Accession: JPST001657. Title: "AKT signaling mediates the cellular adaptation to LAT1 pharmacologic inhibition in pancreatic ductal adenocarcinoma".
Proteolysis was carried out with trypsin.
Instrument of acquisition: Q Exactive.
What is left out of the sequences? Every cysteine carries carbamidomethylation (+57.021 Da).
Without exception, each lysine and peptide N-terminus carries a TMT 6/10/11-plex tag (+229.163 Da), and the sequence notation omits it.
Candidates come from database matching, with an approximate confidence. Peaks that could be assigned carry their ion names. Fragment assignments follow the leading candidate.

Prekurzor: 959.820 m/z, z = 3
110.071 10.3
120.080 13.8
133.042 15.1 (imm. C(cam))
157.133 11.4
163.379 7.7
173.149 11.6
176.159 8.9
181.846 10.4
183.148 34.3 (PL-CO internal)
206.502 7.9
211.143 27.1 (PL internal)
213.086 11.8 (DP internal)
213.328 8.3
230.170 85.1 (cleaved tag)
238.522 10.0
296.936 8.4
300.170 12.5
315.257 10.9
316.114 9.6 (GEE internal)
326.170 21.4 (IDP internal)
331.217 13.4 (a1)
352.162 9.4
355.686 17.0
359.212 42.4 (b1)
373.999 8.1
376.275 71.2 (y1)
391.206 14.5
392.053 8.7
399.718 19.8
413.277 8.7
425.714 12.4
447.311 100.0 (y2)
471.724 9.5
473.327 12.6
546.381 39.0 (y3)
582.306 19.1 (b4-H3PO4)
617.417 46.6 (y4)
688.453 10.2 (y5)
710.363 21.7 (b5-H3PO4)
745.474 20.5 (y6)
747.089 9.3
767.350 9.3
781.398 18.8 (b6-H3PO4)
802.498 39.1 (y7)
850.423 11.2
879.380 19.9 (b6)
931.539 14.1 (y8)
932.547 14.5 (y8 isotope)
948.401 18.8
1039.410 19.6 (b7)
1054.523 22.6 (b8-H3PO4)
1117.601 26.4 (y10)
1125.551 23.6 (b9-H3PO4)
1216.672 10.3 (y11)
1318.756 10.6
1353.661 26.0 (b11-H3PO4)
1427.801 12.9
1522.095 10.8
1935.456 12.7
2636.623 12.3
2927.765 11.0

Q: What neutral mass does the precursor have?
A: Result 2876.438 Da; calc: (m/z − 1.00728) × 3.

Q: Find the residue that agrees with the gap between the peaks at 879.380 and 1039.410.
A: The spacing of 160.030 matches cysteine (C) with carbamidomethylation, whose residue mass is 160.031.

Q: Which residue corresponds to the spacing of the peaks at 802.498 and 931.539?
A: The match is glutamate (E): gap 129.041, residue mass 129.043.

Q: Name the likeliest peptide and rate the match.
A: EPGS(ph)QACLAIDPLVGEEGGAAVAK
Reliability: almost certain
Lower-ranked matches: none found